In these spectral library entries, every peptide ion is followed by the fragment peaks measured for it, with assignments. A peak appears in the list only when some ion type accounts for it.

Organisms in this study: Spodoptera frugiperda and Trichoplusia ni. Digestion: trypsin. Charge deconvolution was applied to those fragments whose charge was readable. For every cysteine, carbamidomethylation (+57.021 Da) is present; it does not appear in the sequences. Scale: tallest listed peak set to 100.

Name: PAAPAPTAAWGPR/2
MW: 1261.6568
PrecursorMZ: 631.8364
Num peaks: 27
141.102 18 a2
169.097 45 b2
171.113 1 int. PT-CO
199.108 2 int. PT
212.140 1 a3
240.134 25 b3
252.135 1 int. APT-H2O
270.146 1 int. APT
312.167 1 y3-NH3
329.194 3 y3
337.186 4 b4
341.180 2 int. APTA
380.227 2 a5
408.224 2 b5
498.245 1 y4-NH3
509.271 2 int. PAPTAA
515.271 3 y4
586.311 4 y5
657.348 7 y6
758.395 8 y7
838.426 2 y8-NH3
855.447 77 y8
926.485 19 y9
1006.510 3 y10-NH3
1023.538 100 y10
1094.575 19 y11
1165.611 12 y12
Confidence in the match: confident

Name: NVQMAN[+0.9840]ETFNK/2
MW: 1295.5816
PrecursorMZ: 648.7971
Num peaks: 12
129.103 9 y1-H2O
186.123 100 a2
214.119 17 b2
342.178 16 b3
408.226 14 y3
509.272 30 y4
638.318 18 y5
753.342 48 y6
824.379 29 y7
955.413 30 y8
1066.455 38 y9-NH3
1083.475 18 y9
Confidence in the match: confident